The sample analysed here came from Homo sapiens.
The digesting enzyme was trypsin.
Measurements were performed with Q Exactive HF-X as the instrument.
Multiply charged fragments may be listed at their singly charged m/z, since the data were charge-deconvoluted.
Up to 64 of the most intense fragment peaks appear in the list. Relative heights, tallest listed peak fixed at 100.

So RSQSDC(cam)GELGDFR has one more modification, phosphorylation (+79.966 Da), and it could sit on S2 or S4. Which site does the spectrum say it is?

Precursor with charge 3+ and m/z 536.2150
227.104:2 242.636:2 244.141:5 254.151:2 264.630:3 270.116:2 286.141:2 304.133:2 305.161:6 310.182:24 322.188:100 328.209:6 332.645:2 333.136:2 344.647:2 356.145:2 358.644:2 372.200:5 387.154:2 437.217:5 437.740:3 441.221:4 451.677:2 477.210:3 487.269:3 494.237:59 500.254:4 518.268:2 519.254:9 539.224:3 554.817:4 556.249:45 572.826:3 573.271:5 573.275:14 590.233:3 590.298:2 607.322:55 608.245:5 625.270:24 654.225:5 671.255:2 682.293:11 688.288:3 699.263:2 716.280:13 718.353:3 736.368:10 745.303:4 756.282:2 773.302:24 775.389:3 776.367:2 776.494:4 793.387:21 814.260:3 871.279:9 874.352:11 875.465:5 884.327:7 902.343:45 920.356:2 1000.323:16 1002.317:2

The assignment to S4 agrees with b2 at 244.141 and b3 at 372.200, while the assignment to S2 does not. Modification site S4, peptide RSQS(ph)DC(cam)GELGDFR.

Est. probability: 98%
Peak annotations: y2 +FR = 322.19, y3 +D = 437.22, y4 +G = 494.24, y5 +L = 607.32, y6 +E = 736.37, y7 +G = 793.39, y8 2+ +C(cam) = 477.21, b2 +RS = 244.14, b3 +Q = 372.20, b5 +S(ph)D = 654.23, b6 +C(cam) = 814.26, b7 +G = 871.28, b8 +E = 1000.32, y2-NH3 = 305.16, y5-NH3 = 590.30, y6-H2O = 718.35, y7-NH3 = 776.37, b4-H3PO4 = 441.22, b5-H3PO4 = 556.25, b6-H3PO4 = 716.28, b6-H3PO4 2+ = 358.64, b7-H3PO4 = 773.30, b7-H3PO4 2+ = 387.15, b8-H3PO4 = 902.34, b8-H3PO4 2+ = 451.68, internal LGD = 286.14